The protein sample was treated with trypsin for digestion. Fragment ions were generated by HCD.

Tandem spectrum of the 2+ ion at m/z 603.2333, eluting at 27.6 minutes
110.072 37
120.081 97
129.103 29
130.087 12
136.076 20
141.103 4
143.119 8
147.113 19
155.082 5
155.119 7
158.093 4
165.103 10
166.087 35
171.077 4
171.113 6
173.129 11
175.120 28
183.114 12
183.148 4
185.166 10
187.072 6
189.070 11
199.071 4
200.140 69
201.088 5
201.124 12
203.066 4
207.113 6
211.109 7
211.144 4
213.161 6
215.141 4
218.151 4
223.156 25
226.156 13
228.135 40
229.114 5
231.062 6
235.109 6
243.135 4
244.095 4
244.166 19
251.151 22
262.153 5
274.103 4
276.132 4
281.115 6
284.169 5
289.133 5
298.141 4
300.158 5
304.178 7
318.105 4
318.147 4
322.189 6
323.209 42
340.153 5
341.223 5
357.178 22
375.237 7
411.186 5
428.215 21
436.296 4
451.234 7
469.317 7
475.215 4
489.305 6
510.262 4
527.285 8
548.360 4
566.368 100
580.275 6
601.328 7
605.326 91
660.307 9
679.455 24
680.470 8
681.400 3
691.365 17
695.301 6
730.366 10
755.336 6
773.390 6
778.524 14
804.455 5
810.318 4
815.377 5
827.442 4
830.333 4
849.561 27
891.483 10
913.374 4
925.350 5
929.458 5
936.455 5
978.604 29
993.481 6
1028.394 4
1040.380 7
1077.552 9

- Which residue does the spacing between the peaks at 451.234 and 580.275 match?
  The difference is 129.041, which corresponds to glutamate (E), residue mass 129.043.

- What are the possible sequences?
  HIAEEDDDDF - 0.99

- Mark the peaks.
  110.07 (immonium H), 120.08 (immonium F), 166.09 (y1), 223.16 (a2), 251.15 (b2), 281.12 (y2), 304.18 (b3-H2O), 322.19 (b3), 451.23 (b4), 580.28 (b5), 695.30 (b6), 925.35 (b8), 1040.38 (b9)

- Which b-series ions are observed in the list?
  b2, b3, b4, b5, b6, b8 and b9.

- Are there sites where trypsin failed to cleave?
  Zero missed sites.

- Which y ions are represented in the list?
  y1 and y2.